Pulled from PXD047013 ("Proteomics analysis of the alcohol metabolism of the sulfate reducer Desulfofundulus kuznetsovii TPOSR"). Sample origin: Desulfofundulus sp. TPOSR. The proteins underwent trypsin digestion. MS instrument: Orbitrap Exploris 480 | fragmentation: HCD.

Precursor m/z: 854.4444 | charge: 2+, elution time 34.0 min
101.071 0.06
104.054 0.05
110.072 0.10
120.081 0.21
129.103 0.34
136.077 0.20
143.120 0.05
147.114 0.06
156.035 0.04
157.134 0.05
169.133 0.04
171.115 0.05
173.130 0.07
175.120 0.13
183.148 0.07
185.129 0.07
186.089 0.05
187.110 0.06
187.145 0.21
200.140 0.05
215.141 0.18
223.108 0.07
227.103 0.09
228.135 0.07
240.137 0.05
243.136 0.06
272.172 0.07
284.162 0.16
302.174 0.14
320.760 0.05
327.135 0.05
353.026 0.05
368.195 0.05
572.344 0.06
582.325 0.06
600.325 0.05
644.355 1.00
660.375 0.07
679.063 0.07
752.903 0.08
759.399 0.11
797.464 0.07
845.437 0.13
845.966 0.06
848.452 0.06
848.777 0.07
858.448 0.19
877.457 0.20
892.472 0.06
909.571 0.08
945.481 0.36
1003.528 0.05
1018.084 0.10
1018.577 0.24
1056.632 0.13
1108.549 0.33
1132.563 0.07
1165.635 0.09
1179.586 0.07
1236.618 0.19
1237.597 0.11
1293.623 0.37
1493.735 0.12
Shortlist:
1. TLSLGGAYSVDPGAFPR (prob. 99%)
Formula: C77H118N20O24
Matched intensity: 57%
Bonds covered: 11 of 16
From protein: Nuclease SbcCD subunit D (sbcD, A0A1M6H9T6)
Residues: 212-228
Stretches of unproven order: T1-L2, V10-D11, P12-F15
Annotation:
120.081 → imm F
136.077 → imm Y
143.120 → LG-CO internal
171.115 → LG internal
175.120 → y1
186.089 → GGA internal
187.110 → SV internal
187.145 → a2
215.141 → b2
228.135 → LGG internal
272.172 → y2
284.162 → b3-H2O
302.174 → b3
582.325 → b7-H2O
644.355 → y6
845.437 → p-H2O++
858.448 → y8
945.481 → y9
1108.549 → y10
1179.586 → y11
1236.618 → y12
1293.623 → y13
1493.735 → y15